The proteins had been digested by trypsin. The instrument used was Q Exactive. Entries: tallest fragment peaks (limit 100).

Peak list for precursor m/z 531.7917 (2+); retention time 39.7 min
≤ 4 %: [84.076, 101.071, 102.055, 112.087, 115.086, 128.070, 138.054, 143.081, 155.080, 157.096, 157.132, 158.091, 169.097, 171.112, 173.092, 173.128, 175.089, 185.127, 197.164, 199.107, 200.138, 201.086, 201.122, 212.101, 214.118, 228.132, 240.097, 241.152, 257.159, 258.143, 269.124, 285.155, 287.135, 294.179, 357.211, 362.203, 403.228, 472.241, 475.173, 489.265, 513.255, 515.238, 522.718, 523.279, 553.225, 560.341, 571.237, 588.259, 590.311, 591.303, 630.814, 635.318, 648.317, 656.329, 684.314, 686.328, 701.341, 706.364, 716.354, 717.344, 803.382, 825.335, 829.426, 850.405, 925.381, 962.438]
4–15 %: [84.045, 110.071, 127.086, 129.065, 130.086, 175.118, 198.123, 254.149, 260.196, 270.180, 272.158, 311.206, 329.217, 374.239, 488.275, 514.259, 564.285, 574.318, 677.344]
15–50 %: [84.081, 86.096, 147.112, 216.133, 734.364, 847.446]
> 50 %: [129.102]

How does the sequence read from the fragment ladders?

Precursor record: m/z 531.7917 | charge 2+ | neutral mass 1061.569 Da.

y ions in order from the C-terminus, measured from water plus a proton (19.018):
y1 147.112: +128.094 = K
y2 260.196: +113.084 = L/I
y3 374.239: +114.043 = N
y4 489.265: +115.026 = D
y5 590.311: +101.046 = T
y6 677.344: +87.033 = S
y7 734.364: +57.020 = G
y8 847.446: +113.082 = L/I
Remaining mass between the last y ion and MH+: 215.13 = a gap that could be K + S

b series | from N-terminus | start H+ (1.007):
b2 216.133: +215.126 = a gap that could be K + S
b3 329.217: +113.084 = L/I
b ion 574.318: +245.101 = a gap that could be M + N
b ion 803.382: +229.064 = a gap that could be D + N
Mass difference, last b ion to MH+ minus H2O: 241.18 = a gap that could be K + L/I

These steps get as far as (215.126 Da)LGSTDNLK, leaving the gaps open. I and L are not distinguished.

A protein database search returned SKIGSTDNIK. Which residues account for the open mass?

SK weighs 215.127, for the gap of 215.126.
The peptide's calculated mass is 1061.572 Da.

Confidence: 99%
Ions assigned: y1 at 147.112, y2 at 260.196, y3 at 374.239, y4 at 489.265, y5 at 590.311, y6 at 677.344, y7 at 734.364, y8 at 847.446, y9^2 at 488.275, b2 at 216.133, b3 at 329.217, b6 at 574.318, b8 at 803.382, y1-H2O at 129.102, y1-NH3 at 130.086, y3-NH3 at 357.211, y4-NH3 at 472.241, y7-H2O at 716.354, y7-NH3 at 717.344, b2-H2O at 198.123, b2-NH3 at 199.107, b3-H2O at 311.206, b5-H2O^2 at 228.132, parent-NH3^2 at 523.279, internal IG at 171.112, internal IGS at 258.143, Imm-K-NH3 at 84.081, Imm-L/I at 86.096